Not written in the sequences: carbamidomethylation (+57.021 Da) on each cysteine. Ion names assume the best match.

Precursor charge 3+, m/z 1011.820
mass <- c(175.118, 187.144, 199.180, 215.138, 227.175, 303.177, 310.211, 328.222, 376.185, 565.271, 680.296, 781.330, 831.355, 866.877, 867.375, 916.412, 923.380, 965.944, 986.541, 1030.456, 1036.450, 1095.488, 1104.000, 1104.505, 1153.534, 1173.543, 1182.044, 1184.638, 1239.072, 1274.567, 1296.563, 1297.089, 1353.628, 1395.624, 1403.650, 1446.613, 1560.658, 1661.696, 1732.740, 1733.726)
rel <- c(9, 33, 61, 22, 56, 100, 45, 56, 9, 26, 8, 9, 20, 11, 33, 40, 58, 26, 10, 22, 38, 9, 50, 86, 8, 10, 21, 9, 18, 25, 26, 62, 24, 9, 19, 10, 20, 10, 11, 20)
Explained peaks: 175.118 [y(1)+] | 303.177 [y(2)+] | 565.271 [y(4)+] | 680.296 [y(5)+] | 923.380 [y(8)+] | 1036.450 [y(9)+] | 1274.567 [y(11)+] | 1446.613 [y(13)+] | 1560.658 [y(14)+] | 1661.696 [y(15)+] | 831.355 [y(15)++] | 1732.740 [y(16)+] | 866.877 [y(16)++] | 916.412 [y(17)++] | 965.944 [y(18)++] | 1030.456 [y(19)++] | 1104.000 [y(20)++] | 1153.534 [y(21)++] | 1182.044 [y(22)++] | 1239.072 [y(23)++] | 1296.563 [y(24)++] | 1403.650 [y(26)++] | 227.175 [b(2)+] | 328.222 [b(3)+] | 1095.488 [y(20)-NH3++] | 310.211 [b(3)-H2O+] | 199.180 [a(2)+] | 187.144 [LT-CO internal] | 215.138 [LT internal] | 376.185 [VFE internal] | 867.375 [y(16)++ iso1] | 1104.505 [y(20)++ iso1]
Proposed peptides:
1. LLTIDNGVFEVVATNGDTHLGGEDFDQR via the M+1 peak (0.65)
2. LLTIDN[+0.9840]GVFEVVATNGDTHLGGEDFDQR (0.25)
The extra dalton could be deamidation or an isotope peak.
Source protein: Endoplasmic reticulum chaperone BiP (HSPA5, P11021)
Neutral mass: 3032.438 Da (M+1 peak)

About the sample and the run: Organism of origin: Homo sapiens. The method of fragmentation was HCD.